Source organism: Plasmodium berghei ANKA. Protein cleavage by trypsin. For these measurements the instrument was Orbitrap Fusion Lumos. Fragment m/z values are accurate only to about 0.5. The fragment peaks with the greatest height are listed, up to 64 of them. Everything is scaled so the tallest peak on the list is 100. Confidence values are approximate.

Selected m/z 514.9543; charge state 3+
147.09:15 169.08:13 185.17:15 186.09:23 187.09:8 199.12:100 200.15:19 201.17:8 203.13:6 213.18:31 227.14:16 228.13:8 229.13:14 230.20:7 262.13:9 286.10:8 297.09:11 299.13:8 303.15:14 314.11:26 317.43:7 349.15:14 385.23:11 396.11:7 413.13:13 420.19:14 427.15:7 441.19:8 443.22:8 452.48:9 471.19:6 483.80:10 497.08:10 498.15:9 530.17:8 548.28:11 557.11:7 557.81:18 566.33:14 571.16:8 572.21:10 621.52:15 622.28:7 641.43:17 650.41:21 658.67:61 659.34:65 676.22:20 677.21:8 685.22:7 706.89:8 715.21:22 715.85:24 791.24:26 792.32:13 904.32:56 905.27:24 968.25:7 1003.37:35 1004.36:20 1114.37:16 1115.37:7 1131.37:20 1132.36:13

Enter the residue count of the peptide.
14 residues long.

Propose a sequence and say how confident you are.
IIGQQVLDKQASDK
Confidence: very strong, 99%

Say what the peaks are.
a2: 199.12
y12^2+: 659.34
y8: 904.32
y9: 1003.37
y7: 791.24
y8 isotope: 905.27
y13^2+: 715.85
y6: 676.22
y9 isotope: 1004.36
y10: 1131.37
b12^2+: 641.43
b2: 227.14
y1: 147.09
y10^2+: 566.33
y3: 349.15
y4: 420.19
y10 isotope: 1132.36
y7 isotope: 792.32
y5: 548.28
y8^2+: 452.48
y2: 262.13
y5-H2O: 530.17
y6 isotope: 677.21
y10-H2O^2+: 557.11
y7^2+: 396.11